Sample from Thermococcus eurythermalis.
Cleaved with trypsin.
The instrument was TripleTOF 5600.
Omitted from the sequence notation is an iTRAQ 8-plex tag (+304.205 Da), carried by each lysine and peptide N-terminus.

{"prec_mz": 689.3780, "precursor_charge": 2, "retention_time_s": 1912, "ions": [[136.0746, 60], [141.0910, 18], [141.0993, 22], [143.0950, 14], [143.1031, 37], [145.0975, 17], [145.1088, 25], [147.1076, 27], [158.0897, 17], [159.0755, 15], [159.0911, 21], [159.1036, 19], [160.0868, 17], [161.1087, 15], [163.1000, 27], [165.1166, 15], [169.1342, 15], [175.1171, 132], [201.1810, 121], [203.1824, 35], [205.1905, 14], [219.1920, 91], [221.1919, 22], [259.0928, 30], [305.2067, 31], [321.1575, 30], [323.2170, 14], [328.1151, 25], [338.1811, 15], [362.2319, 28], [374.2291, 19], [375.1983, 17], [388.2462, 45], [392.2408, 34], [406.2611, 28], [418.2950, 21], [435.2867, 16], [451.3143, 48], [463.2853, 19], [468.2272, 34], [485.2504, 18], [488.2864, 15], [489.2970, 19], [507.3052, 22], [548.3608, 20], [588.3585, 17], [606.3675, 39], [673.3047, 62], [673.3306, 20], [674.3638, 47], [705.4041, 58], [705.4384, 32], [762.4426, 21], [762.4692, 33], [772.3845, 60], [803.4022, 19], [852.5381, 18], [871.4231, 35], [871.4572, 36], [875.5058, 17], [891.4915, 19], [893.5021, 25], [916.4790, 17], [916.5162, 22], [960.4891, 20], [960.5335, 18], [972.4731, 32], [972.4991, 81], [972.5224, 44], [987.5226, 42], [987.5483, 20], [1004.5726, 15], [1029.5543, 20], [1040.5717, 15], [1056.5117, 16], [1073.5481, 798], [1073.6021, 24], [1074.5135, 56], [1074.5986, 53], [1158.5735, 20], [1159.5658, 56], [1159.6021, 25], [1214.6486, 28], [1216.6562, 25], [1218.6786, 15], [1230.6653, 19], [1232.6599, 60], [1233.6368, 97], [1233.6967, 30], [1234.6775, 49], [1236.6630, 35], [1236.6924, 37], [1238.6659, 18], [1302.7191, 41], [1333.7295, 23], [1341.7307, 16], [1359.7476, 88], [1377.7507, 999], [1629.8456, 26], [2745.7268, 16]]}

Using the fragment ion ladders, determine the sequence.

Since the precursor at m/z 689.3780 has charge 2+, its neutral mass is 1376.741 Da.

y series from the C-terminal end, starting value H2O + H+ (19.018):
y1 175.1171: +156.0993 = R
y2 338.1811: +163.0640 = Y
y3 485.2504: +147.0693 = F
y5 673.3047: +188.0543 = a gap, perhaps G + M
y6 772.3845: +99.0798 = V
y7 871.4572: +99.0727 = V
y8 972.4991: +101.0419 = T
Step from the final y ion to the whole peptide (MH+): 405.25 = T with the terminal +304.21

b fragments, read from the N-terminus, starting with one proton (1.007):
b1 406.2611: +405.2538 = T with the terminal +304.21
b2 507.3052: +101.0441 = T
b3 606.3675: +99.0623 = V
b4 705.4384: +99.0709 = V
b5 762.4692: +57.0308 = G
b6 893.5021: +131.0329 = M
b7 1040.5717: +147.0696 = F
Last b -> MH+ - H2O (whole peptide): 319.17 = a gap, perhaps R + Y

The match is the peptide TTVVGMFYR. Its calculated mass is 1376.743 Da.

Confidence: 99%
Peak assignments: 136.0746 imm Y | 158.0897 y(1)-NH3 | 175.1171 y(1) | 321.1575 y(2)-NH3 | 338.1811 y(2) | 406.2611 b(1) | 468.2272 y(3)-NH3 | 485.2504 y(3) | 489.2970 b(2)-H2O | 507.3052 b(2) | 588.3585 b(3)-H2O | 606.3675 b(3) | 673.3047 y(5) | 705.4384 b(4) | 762.4692 b(5) | 772.3845 y(6) | 871.4572 y(7) | 875.5058 b(6)-H2O | 893.5021 b(6) | 972.4991 y(8) | 1040.5717 b(7) | 1377.7507 precursor
Looks chimeric with: SALEWIAER [z=2] - 375.1983 y(3) | 674.3638 y(5) | 705.4041 b(4) | 803.4022 y(6) | 987.5226 y(8) | 1004.5726 b(6)